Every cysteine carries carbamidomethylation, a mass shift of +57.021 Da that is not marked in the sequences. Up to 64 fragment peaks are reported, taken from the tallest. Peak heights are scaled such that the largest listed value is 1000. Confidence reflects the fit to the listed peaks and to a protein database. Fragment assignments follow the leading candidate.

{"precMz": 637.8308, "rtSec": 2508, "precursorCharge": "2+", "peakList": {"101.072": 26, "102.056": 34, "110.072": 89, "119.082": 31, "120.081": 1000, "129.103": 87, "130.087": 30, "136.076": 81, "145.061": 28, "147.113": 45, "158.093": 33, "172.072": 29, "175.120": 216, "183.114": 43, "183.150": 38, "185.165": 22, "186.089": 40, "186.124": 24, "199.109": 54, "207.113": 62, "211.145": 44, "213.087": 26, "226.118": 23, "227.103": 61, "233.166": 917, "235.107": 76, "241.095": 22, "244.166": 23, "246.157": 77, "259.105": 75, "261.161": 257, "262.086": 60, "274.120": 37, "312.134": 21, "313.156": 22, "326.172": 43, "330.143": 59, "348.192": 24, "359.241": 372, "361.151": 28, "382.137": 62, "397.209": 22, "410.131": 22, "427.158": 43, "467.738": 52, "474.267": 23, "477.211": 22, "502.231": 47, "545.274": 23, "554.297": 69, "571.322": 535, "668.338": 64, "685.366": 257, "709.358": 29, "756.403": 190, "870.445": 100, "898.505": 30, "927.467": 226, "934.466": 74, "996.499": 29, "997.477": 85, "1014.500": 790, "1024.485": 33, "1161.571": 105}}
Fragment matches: Imm-F = 120.081, int(SG) = 145.061, y1-NH3 = 158.093, int(GN) = 172.072, y1 = 175.120, int(NA) = 186.089, int(FS-CO) = 207.113, int(PD) = 213.087, a2 = 233.166, int(FS) = 235.107, int(SGN-H2O) = 241.095, y2 = 246.157, int(SGN) = 259.105, b2 = 261.161, int(PDL) = 326.172, int(SGNA) = 330.143, b3 = 348.192, y3 = 359.241, int(PDLA) = 397.209, y4 = 474.267, b5-NH3 = 502.231, y5-NH3 = 554.297, y5 = 571.322, y6-NH3 = 668.338, y6 = 685.366, y7 = 756.403, y8 = 870.445, y9 = 927.467, y10-NH3 = 997.477, y10 = 1014.500, y11 = 1161.571
Best match: IFSGNANPDLAR (high, 99%)
Modifications: none
Molecular formula: C55H87N17O18
Matched intensity: 81%
Cleavages seen: 11 of 11
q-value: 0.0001
Source protein: Ribose-phosphate pyrophosphokinase (PrsA, Q1Q7H2)
Residues: 15-26
Organism: Kuenenia stuttgartiensis
Observed mass: 1273.647 Da
Residues the ladder does not order: none

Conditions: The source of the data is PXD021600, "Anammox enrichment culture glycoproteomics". Species listed for the study: Candidatus Kuenenia stuttgartensis and Candidatus Brocadia sapporoensis. Experimental condition: material: enrichment culture biomass. Peptides were produced with trypsin as the protease. Peptides were fragmented with HCD and the spectra were recorded on Q Exactive.